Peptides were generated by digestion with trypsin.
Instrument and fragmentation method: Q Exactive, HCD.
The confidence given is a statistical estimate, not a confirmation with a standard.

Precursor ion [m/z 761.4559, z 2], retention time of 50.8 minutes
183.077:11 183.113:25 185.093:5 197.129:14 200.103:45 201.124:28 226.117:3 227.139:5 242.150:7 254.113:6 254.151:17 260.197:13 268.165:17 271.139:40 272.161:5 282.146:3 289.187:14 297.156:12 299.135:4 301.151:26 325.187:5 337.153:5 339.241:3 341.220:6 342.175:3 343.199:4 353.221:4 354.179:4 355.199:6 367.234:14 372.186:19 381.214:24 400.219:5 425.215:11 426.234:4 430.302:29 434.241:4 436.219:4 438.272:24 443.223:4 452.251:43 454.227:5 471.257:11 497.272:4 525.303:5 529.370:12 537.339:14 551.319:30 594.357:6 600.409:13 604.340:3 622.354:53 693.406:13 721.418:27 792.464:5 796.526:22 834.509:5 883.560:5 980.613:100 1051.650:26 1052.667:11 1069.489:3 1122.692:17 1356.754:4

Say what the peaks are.
260.20 [y2], 430.30 [y4], 529.37 [y5], 600.41 [y6], 796.53 [y8], 883.56 [y9], 980.61 [y10], 1051.65 [y11], 1122.69 [y12], 201.12 [b2], 272.16 [b3], 400.22 [b4], 471.26 [b5], 183.11 [b2-H2O], 254.15 [b3-H2O], 454.23 [b5-NH3], 242.15 [int. AVA], 268.17 [int. PVA], 271.14 [int. AQA], 282.15 [int. PSP], 301.15 [int. TAQ], 341.22 [int. VAVA], 342.18 [int. AQAA], 355.20 [int. SPVA], 367.23 [int. PVAV], 372.19 [int. TAQA], 381.21 [int. PSPV], 438.27 [int. PVAVA], 452.25 [int. PSPVA], 537.34 [int. PVAVAV], 551.32 [int. PSPVAV]

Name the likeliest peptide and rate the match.
VTAQAAPSPVAVAVLK
Confidence in the match: high

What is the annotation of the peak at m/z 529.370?
The signal at m/z 529.370 corresponds to y5, namely the last 5 residues (VAVLK), charge 1+.

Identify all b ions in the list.
b2, b3, b4 and b5.